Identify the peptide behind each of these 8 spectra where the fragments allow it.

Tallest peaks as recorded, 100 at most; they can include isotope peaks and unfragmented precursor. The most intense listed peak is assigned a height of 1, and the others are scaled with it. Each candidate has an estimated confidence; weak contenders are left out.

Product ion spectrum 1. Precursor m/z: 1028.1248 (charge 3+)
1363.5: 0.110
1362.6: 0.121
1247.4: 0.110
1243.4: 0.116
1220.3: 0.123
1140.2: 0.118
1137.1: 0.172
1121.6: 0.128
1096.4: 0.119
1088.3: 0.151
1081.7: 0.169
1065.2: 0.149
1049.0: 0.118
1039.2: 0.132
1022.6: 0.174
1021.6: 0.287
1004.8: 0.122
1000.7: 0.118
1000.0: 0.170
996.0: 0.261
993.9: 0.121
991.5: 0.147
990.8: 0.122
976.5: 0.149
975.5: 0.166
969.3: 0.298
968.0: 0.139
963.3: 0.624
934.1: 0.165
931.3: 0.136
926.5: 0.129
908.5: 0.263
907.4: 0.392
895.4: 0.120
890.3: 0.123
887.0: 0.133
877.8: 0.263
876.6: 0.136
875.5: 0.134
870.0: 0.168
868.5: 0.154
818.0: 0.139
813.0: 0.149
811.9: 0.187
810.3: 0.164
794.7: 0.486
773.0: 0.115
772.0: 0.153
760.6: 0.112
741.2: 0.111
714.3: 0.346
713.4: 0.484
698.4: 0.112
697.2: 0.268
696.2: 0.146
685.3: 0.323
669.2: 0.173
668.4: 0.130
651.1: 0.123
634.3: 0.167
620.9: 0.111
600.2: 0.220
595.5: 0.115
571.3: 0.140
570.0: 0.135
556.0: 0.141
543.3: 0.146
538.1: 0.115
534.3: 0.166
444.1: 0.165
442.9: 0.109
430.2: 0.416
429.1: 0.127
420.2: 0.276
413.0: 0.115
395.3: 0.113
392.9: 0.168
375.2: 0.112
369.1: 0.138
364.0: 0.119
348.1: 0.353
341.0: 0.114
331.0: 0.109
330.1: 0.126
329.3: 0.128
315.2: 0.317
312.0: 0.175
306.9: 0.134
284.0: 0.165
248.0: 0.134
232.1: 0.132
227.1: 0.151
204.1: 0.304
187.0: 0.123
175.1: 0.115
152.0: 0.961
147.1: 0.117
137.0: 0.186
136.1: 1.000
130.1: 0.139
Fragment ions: 136.1 is immonium Y; 175.1 is y1; 315.2 is b3 or y3-H3PO4; 413.0 is y3; 430.2 is y4-H3PO4; 543.3 is y5-H3PO4; 685.3 is b13-H3PO4 2+; 713.4 is y7-H3PO4; 741.2 is b6-H2O; 811.9 is b14 2+; 907.4 is y9-H3PO4; 969.3 is b8; 1021.6 is y10-H3PO4; 1022.6 is y10-H3PO4 M+1; 1039.2 is b19-H3PO4 2+ or b18 2+; 1088.3 is b19 2+; 1362.6 is y13-H3PO4 or b12-NH3
Ranking: {"KGES[Phospho]NYIPEPSPSRDEPNPPIGLDGT[Phospho]R": "75%", "KGESNY[Phospho]IPEPSPSRDEPNPPIGLDGT[Phospho]R": "20%"}
The fragments leave the site open.
Neutral mass: 3081.353 Da

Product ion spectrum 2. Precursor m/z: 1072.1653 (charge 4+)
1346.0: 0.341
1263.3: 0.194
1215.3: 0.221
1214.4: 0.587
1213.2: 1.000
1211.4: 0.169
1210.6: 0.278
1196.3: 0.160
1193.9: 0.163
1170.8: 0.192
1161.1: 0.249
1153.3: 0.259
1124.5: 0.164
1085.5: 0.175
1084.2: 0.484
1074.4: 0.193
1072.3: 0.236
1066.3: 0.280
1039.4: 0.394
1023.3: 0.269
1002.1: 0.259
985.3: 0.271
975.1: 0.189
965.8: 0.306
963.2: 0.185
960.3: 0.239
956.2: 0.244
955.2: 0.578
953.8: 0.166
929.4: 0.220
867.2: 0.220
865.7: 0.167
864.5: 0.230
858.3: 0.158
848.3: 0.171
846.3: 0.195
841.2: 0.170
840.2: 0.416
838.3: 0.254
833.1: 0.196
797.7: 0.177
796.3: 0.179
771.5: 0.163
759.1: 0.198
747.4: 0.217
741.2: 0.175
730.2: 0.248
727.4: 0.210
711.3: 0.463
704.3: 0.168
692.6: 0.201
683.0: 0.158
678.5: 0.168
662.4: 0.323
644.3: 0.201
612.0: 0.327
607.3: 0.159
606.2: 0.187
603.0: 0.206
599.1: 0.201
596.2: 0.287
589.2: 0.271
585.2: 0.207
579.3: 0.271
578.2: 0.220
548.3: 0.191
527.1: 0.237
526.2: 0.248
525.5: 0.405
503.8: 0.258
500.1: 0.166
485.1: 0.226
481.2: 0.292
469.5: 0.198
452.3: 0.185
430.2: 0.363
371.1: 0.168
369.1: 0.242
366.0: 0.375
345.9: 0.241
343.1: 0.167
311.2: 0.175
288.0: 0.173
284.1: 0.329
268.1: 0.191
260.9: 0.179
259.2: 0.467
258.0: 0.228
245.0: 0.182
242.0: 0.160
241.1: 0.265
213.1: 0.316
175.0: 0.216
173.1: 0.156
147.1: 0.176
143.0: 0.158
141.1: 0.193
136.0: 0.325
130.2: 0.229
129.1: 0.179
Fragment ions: no ion series assigned
Ranking: no peptide assigned
Neutral mass: 4284.632 Da

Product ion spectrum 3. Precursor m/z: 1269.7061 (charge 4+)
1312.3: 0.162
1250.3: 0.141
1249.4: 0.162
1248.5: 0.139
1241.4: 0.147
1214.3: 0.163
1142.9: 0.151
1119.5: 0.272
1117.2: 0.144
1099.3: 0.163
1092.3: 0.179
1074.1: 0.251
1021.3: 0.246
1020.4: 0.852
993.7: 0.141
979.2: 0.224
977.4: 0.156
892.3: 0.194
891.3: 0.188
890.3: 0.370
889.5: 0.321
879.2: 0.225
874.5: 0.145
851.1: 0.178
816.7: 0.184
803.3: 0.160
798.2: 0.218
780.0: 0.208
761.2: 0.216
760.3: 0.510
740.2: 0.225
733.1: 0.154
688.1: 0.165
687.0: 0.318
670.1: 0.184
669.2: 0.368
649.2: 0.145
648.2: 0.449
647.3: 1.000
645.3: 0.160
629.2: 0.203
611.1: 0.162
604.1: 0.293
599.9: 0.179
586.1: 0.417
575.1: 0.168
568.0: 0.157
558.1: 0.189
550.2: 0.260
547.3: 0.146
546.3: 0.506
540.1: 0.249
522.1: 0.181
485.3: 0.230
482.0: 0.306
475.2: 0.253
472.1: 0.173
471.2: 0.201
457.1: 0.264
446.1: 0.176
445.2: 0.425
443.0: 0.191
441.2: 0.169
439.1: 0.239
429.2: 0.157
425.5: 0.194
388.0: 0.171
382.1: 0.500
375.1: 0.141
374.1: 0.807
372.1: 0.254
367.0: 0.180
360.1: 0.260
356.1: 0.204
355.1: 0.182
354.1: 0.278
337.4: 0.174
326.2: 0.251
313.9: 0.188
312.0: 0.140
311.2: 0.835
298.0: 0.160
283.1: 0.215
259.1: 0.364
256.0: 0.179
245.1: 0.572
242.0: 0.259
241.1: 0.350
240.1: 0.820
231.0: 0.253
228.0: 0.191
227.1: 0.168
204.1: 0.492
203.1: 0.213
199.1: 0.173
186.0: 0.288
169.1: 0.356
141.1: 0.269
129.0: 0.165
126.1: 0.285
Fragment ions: no ion series assigned
Ranking: no confident match
Neutral mass: 5074.795 Da

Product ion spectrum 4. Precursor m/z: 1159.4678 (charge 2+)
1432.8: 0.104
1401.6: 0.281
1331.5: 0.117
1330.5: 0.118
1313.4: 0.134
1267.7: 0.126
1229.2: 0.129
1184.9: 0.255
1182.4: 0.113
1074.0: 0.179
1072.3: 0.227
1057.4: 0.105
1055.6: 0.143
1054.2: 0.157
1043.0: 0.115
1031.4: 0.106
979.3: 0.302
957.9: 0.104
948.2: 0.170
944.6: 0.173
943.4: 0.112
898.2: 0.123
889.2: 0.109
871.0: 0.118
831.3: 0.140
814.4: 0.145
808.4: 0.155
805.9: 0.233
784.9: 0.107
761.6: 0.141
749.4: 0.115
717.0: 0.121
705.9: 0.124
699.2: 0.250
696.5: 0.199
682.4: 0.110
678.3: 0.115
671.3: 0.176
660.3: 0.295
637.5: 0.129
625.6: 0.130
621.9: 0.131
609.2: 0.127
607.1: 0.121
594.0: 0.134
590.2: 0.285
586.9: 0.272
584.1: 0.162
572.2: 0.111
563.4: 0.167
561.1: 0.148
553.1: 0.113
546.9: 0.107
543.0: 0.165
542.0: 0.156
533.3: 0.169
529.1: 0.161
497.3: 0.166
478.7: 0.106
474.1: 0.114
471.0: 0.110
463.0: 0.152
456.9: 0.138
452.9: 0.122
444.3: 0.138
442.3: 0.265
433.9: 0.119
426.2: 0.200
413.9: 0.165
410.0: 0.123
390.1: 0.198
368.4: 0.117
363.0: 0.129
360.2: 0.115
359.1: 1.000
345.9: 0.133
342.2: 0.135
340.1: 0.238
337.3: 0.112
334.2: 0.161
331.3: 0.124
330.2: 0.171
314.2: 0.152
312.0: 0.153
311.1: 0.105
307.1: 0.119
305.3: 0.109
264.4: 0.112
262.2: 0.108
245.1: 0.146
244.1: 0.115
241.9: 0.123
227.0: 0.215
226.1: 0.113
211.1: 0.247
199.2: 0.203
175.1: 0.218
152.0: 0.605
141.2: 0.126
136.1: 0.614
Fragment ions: 136.1 is immonium Y; 175.1 is y1; 211.1 is b2; 244.1 is y2-H2O; 262.2 is y2; 340.1 is b3; 359.1 is y3; 360.2 is y3 M+1; 442.3 is y4-H3PO4; 572.2 is b5-H2O; 590.2 is b5; 699.2 is y6-H3PO4; 943.4 is y8-H3PO4; 1072.3 is y9-H3PO4; 1330.5 is y11-H3PO4; 1331.5 is y11-H3PO4 M+1; 1401.6 is y12-H3PO4
Ranking: {"LPEYSQTAEEEEDQET[Phospho]PSR": "98%"}
Precursor mass error: -2.6 ppm | Explained intensity: 26% | Neutral mass: 2316.921 Da | Stretches of unproven order: L1-P2, Y4-S5, Q6-T16

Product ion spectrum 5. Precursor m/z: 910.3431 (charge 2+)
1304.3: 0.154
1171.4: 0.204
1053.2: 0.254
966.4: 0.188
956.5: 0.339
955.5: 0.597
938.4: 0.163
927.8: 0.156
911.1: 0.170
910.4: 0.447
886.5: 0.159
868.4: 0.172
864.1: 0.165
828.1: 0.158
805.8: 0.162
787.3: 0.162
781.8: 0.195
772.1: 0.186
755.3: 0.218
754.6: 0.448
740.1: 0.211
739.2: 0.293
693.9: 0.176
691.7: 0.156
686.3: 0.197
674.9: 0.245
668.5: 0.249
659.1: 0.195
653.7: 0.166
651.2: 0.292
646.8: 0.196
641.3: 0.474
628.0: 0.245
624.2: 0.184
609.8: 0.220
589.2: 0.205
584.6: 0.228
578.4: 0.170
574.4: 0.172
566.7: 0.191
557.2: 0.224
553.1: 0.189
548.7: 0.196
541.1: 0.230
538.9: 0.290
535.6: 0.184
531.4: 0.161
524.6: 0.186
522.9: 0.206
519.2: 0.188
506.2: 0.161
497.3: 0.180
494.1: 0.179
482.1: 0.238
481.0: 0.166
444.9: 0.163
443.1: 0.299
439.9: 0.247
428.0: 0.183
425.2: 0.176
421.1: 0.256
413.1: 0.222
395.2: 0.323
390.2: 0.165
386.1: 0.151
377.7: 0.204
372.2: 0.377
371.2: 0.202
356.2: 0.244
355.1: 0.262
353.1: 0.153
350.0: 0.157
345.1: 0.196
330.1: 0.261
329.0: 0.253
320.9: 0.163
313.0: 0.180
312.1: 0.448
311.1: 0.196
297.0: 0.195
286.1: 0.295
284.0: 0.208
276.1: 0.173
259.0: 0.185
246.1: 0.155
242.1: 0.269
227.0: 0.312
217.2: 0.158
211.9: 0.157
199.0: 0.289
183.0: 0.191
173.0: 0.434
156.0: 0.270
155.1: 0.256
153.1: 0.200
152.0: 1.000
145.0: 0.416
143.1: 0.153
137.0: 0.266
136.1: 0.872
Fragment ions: 145.0 is a2; 155.1 is b2-H2O; 173.0 is b2; 242.1 is b3-H3PO4; 246.1 is y2; 312.1 is a3; 371.2 is b4-H3PO4; 372.2 is y4-H3PO4; 395.2 is y3-H2O; 413.1 is y3; 443.1 is y5-H3PO4; 541.1 is y5; 641.3 is a6; 651.2 is b6-H2O; 739.2 is y7-H3PO4; 966.4 is y9-H3PO4 or b9-NH3
Ranking: {"TAS[Phospho]ESISNLS[Phospho]EAGS[Phospho]VK": "35%", "TASES[Phospho]ISNLS[Phospho]EAGS[Phospho]VK": "20%", "TAS[Phospho]ES[Phospho]ISNLSEAGS[Phospho]VK": "15%", "TAS[Phospho]ESIS[Phospho]NLSEAGS[Phospho]VK": "10%"}
The fragments leave the site open.
Neutral mass: 1818.672 Da

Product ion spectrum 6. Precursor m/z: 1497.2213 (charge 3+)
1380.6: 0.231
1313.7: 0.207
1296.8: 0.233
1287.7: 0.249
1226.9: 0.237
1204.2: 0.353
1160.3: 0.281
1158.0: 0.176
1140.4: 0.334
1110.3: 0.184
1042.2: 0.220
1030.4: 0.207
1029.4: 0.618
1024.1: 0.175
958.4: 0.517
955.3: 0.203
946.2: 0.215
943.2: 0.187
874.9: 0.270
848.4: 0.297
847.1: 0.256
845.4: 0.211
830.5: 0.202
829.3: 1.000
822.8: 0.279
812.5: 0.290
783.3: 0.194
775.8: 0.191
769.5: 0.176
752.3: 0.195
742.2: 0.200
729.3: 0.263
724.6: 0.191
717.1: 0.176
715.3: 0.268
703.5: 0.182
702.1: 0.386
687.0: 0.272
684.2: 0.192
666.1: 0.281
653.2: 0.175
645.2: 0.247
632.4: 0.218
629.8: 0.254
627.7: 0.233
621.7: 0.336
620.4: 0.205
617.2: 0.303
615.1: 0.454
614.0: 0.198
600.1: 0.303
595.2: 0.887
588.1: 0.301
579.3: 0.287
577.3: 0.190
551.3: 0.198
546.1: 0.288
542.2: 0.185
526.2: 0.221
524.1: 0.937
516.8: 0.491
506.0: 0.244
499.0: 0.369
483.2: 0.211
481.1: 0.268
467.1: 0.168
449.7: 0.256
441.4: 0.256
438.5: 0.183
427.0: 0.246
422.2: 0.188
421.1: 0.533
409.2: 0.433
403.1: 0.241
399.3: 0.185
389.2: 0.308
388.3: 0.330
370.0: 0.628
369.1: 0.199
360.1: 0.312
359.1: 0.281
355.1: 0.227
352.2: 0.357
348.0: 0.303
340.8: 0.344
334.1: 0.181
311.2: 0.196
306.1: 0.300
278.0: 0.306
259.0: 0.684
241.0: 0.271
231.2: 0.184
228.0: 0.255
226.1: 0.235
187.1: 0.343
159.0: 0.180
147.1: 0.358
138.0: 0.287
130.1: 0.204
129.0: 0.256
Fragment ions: no ion series assigned
Ranking: unknown
Neutral mass: 4488.642 Da

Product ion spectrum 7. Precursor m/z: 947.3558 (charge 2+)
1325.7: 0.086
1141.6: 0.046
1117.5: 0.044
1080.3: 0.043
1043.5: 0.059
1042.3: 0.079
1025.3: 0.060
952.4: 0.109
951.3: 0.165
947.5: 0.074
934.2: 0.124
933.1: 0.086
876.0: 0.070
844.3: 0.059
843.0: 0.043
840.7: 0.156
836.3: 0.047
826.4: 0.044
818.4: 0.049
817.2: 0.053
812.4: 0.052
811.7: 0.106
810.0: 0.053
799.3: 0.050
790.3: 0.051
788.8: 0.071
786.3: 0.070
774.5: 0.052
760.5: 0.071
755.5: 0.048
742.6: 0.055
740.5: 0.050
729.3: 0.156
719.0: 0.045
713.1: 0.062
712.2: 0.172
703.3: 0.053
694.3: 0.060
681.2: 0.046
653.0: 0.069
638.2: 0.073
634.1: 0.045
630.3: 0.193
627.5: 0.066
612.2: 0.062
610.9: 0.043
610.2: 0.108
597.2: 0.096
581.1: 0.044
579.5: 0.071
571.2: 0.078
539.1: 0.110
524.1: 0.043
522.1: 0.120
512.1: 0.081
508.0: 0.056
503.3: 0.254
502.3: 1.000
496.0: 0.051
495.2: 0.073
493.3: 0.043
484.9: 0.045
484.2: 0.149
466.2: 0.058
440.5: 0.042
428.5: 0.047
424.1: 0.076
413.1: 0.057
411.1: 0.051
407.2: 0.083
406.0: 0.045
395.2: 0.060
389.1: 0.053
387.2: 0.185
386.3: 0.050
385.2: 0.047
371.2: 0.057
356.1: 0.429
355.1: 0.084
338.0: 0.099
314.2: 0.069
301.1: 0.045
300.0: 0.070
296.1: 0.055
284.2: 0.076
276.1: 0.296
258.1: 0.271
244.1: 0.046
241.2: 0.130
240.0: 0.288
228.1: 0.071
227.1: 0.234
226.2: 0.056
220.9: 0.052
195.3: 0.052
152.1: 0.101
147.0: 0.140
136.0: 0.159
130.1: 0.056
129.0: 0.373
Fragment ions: 129.0 is y1-H2O; 147.0 is y1; 240.0 is b2-H2O; 258.1 is b2 or y2-H2O; 276.1 is y2; 355.1 is b3-H2O; 356.1 is b3-NH3; 387.2 is y3-H2O; 484.2 is y4-H2O; 502.3 is y4; 503.3 is y4 M+1; 512.1 is a4; 522.1 is b4-H2O; 630.3 is y5; 638.2 is b5-NH3; 729.3 is y6; 826.4 is y7-H2O; 1141.6 is y10-H3PO4
Ranking: {"EQDS[Phospho]DVS[Phospho]EDVKPEEK": "99%"}
Precursor mass error: +0.2 ppm | Explained intensity: 42% | Neutral mass: 1892.697 Da | Stretches of unproven order: E1-D9, P12-E13

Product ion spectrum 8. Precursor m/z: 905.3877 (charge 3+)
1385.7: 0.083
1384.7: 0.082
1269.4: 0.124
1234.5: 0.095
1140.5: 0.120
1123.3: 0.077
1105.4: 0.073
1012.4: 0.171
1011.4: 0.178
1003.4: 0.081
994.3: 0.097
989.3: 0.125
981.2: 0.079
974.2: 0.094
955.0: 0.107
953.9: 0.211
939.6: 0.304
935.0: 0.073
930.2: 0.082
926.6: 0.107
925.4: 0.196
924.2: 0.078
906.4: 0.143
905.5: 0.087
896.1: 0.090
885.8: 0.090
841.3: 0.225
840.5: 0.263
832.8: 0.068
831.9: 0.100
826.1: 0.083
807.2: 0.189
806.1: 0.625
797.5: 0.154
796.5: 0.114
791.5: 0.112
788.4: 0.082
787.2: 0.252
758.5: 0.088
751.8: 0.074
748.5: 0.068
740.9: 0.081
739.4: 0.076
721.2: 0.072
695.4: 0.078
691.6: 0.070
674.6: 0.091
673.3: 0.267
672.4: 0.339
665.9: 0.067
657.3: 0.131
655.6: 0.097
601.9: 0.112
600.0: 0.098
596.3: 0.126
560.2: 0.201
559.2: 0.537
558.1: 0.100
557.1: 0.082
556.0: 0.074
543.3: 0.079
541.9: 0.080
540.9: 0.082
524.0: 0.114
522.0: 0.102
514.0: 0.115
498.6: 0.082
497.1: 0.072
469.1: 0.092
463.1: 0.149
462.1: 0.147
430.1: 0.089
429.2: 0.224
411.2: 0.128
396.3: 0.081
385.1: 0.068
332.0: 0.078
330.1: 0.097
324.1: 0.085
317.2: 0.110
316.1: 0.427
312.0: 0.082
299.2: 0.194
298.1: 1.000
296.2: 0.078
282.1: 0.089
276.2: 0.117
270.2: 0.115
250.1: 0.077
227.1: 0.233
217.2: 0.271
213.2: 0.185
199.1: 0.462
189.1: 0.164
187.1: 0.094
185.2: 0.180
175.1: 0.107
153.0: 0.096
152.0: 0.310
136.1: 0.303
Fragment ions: 175.1 is y1; 189.1 is a2; 199.1 is b2-H2O; 217.2 is b2; 276.2 is y2; 298.1 is b3-H2O; 316.1 is b3; 429.2 is b4; 430.1 is b4 M+1; 462.1 is y4; 559.2 is y5; 560.2 is y5 M+1; 665.9 is b11 2+; 672.4 is y6; 787.2 is y7; 788.4 is y7 M+1; 840.5 is y15-H3PO4 2+ or y14 2+; 896.1 is b15 2+; 953.9 is y16 2+; 1011.4 is y9; 1140.5 is y10; 1384.7 is y12; 1385.7 is y12 M+1
Ranking: {"DTVIIVS[Phospho]EPS[Phospho]EDEESHDLPSVTR": "98%"}
Precursor mass error: +0.1 ppm | Explained intensity: 37% | Neutral mass: 2713.141 Da | Stretches of unproven order: D1-T2, I5-S7, E8-E11, D12-E13, S20-V21

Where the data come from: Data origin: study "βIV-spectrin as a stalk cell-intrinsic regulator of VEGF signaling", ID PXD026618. This sample is of Mus musculus origin. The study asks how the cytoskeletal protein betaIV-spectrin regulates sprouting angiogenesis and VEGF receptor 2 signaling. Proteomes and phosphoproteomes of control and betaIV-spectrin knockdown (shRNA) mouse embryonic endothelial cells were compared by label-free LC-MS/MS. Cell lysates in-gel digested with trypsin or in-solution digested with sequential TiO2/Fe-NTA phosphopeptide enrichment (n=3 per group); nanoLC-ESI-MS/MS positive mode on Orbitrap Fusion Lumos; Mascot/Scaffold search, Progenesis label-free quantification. Acquisition instrument: Orbitrap Fusion Lumos. Low-resolution MS/MS; allow 0.5 m/z on fragment masses.